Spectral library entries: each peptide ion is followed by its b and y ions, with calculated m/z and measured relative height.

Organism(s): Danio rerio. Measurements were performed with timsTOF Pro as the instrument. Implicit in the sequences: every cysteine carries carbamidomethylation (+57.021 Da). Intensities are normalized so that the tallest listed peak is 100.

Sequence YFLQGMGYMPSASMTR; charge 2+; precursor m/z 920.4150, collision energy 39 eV
311.139 (78) b2+
424.223 (82) b3+
494.239 (65) y4+
552.282 (73) b4+
565.276 (41) y5+
609.303 (61) b5+
652.308 (22) y6+
740.344 (22) b6+
749.361 (100) y7+
797.365 (80) b7+
880.402 (84) y8+
960.428 (63) b8+
1043.465 (18) y9+
1091.469 (18) b9+
1100.486 (88) y10+
1188.522 (47) b10+
1231.527 (65) y11+
1288.548 (27) y12+

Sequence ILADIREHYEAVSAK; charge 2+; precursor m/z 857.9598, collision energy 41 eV
227.175 (36) b2+
298.213 (22) b3+
305.182 (100) y3+
404.250 (23) y4+
413.239 (21) b4+
475.287 (59) y5+
604.330 (40) y6+
682.425 (72) b6+
767.393 (17) y7+
811.467 (10) b7+
904.452 (33) y8+
948.526 (9) b8+
1111.589 (8) b9+
1240.632 (36) b10+
1302.680 (8) y11+
1311.669 (24) b11+
1410.738 (19) b12+

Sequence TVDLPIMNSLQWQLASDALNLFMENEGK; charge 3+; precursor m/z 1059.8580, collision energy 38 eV
201.123 (42) b2+
316.150 (41) b3+
333.177 (53) y3+
429.234 (100) b4+
447.220 (45) y4+
526.287 (37) b5+
576.262 (70) y5+
633.313 (54) y11++
639.371 (43) b6+
690.827 (37) y12++
707.303 (22) y6+
734.343 (62) y13++
769.861 (48) y14++
770.412 (27) b7+
826.403 (13) y15++
854.371 (25) y7+
884.455 (49) b8+
890.433 (58) y16++
967.455 (10) y8+
971.487 (55) b9+
983.472 (50) y17++
1047.502 (50) y18++
1081.498 (19) y9+
1084.571 (24) b10+
1104.044 (38) y19++
1204.581 (31) y21++
1212.629 (52) b11+
1265.620 (39) y11+
1326.643 (53) y23++
1375.170 (25) y24++
1398.709 (32) b12+
1467.678 (9) y13+
1526.767 (9) b13+
1538.760 (10) y27++

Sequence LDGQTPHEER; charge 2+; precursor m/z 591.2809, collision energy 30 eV
229.118 (10) b2+
286.140 (9) b3+
304.162 (19) y2+
414.198 (12) b4+
433.204 (14) y3+
515.246 (17) b5+
570.263 (13) y4+
612.299 (6) b6+
667.316 (100) y5+
749.358 (10) b7+
768.363 (35) y6+
878.400 (8) b8+
896.422 (8) y7+
953.444 (11) y8+
1007.443 (10) b9+
1068.470 (11) y9+

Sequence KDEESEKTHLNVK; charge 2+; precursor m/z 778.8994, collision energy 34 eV
244.129 (41) b2+
246.181 (68) y2+
360.224 (75) y3+
473.308 (76) y4+
502.214 (35) b4+
589.246 (62) b5+
610.367 (63) y5+
711.415 (32) y6+
718.289 (86) b6+
839.510 (100) y7+
846.384 (17) b7+
947.432 (57) b8+
1055.584 (14) y9+
1084.491 (35) b9+
1184.627 (35) y10+
1197.575 (14) b10+

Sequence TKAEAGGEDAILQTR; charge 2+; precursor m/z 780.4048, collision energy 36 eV
230.150 (10) b2+
276.167 (49) y2+
301.187 (39) b3+
404.225 (100) y3+
430.230 (44) b4+
501.267 (93) b5+
517.309 (42) y4+
558.288 (21) b6+
615.310 (17) b7+
630.393 (41) y5+
701.430 (40) y6+
744.352 (28) b8+
816.457 (42) y7+
859.379 (37) b9+
930.416 (39) b10+
945.500 (32) y8+
1002.521 (28) y9+
1043.500 (9) b11+
1059.543 (44) y10+
1130.580 (42) y11+
1156.584 (24) b12+
1259.623 (24) y12+
1284.643 (22) b13+
1330.660 (32) y13+